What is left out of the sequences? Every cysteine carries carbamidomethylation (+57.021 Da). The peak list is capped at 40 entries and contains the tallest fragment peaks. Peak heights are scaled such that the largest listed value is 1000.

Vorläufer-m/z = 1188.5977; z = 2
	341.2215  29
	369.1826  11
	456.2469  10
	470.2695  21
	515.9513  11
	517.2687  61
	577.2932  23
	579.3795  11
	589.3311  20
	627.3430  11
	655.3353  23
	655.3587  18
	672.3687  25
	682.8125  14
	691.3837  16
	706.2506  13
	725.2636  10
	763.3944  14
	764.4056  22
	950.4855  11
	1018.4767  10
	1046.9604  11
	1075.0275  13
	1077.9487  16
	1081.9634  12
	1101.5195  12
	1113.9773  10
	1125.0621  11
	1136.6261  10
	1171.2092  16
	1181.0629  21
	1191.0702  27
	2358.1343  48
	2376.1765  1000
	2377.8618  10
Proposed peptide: QVLFTTPYYDNSALFVGQQGK
Estimated confidence: probable
Lower-ranked matches: none in contention
Modified residues: none | Monoisotopic mass: 2375.1798 Da | Error: +0.5 ppm | Intensity explained: 75% | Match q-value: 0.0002 | Protein match: Putative ABC transporter arginine-binding protein 2 (artI, P30859) | Protein positions: 97-117 | Precursor neutral mass: 2375.181 Da | Order not fixed by the main ion series: Q1-V2, F4-T5, T6-Y8, Y9-L14, F15-V16, G17-K21
Peak assignments: 2376.1765 = prec, 517.2687 = y5, 341.2215 = b3, 672.3687 = b6-H2O, 470.2695 = b4-H2O, 589.3311 = b5, 763.3944 = y7, 1075.0275 = y19++, 950.4855 = b8, 1018.4767 = y18++

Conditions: Sample source (organism): Escherichia coli. Recorded for this sample: run type: fraction series; extract: tryptic digest, SCX StageTip fractionation; fraction: SCX fraction 2. Digestion: trypsin. Instrument used: timsTOF Pro.